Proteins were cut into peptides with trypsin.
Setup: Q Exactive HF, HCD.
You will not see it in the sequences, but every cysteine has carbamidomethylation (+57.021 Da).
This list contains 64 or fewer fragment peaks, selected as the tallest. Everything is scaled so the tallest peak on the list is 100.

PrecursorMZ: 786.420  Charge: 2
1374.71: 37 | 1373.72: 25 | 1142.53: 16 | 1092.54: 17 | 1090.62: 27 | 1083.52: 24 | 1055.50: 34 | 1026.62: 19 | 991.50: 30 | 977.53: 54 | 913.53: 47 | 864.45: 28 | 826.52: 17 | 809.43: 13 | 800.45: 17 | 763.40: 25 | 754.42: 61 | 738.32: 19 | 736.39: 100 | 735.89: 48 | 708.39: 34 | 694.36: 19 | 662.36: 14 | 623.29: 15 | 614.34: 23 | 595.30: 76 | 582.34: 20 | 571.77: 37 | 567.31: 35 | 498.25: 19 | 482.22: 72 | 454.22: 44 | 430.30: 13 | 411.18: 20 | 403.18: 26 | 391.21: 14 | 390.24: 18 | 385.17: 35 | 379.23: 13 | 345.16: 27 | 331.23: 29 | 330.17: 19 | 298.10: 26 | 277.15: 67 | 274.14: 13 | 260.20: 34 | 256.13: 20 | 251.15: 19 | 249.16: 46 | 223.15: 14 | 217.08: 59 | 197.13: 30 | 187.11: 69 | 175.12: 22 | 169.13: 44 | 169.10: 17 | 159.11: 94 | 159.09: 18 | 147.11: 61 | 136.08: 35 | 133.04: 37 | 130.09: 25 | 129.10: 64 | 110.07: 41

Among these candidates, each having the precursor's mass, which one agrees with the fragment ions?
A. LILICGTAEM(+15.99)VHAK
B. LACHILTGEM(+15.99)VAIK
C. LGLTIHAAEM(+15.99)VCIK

LACHILTGEM(+15.99)VAIK, option B.

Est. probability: 99%
Interpreted peaks: 110.07: H immonium, 129.10: y(1)-H2O, 130.09: y(1)-NH3, 133.04: C(cam) immonium, 147.11: y(1), 260.20: y(2), 331.23: y(3), 345.16: b(3), 411.18: CHI internal, 430.30: y(4), 454.22: a(4), 482.22: b(4), 498.25: b(9)++, 567.31: a(5), 571.77: b(10)++, 582.34: y(11)-CH4SO++, 595.30: b(5), 614.34: y(11)++, 662.36: y(12)-CH4SO++, 694.36: y(12)++, 708.39: b(6), 754.42: parent-CH4SO++, 763.40: y(7), 800.45: y(8)-CH4SO, 809.43: b(7), 864.45: y(8), 913.53: y(9)-CH4SO, 977.53: y(9), 1026.62: y(10)-CH4SO, 1090.62: y(10), 1142.53: b(10)